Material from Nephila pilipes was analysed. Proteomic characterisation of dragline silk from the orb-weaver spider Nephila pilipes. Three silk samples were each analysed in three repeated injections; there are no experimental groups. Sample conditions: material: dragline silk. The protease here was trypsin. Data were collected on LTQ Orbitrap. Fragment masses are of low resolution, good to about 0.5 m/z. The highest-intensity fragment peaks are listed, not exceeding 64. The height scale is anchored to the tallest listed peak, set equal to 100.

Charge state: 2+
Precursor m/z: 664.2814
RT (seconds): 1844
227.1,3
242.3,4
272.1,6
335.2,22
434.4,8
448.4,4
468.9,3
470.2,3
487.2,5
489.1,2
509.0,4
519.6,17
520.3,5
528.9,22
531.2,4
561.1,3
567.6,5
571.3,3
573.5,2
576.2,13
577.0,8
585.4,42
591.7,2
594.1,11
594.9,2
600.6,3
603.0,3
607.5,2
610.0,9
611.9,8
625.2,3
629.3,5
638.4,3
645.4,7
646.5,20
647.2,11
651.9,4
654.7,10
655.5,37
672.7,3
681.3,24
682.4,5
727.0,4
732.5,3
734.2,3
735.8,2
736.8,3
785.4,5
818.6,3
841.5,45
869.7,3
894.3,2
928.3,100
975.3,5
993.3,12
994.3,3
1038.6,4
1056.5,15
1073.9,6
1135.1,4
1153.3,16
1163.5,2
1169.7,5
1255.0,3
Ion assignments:
335.2	y2
434.4	y3
594.1	y4
681.3	y5
841.5	y6
928.3	y7
1056.5	y8
528.9	y8²⁺
585.4	y9²⁺
272.1	b3
487.2	b5
647.2	b6
734.2	b7
894.3	b8
993.3	b9
1153.3	b10
519.6	y8-H2O²⁺
470.2	b5-NH3
629.3	b6-H2O
975.3	b9-H2O
576.2	y4-H2O or y9-H2O²⁺
655.5	precursor-H2O²⁺
682.4	y5 isotope
994.3	b9 isotope
Top candidate: SALQSC[Carbamidomethyl]SC[Carbamidomethyl]VC[Carbamidomethyl]R
Est. probability: 0.99
Next best: none found
Modified residues: carbamidomethylation on C6, carbamidomethylation on C8 and carbamidomethylation on C10 | Backbone bonds with an ion: 9 of 10 | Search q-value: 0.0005 | Precursor neutral mass: 1326.548 Da | Order not fixed by the main ion series: S1-A2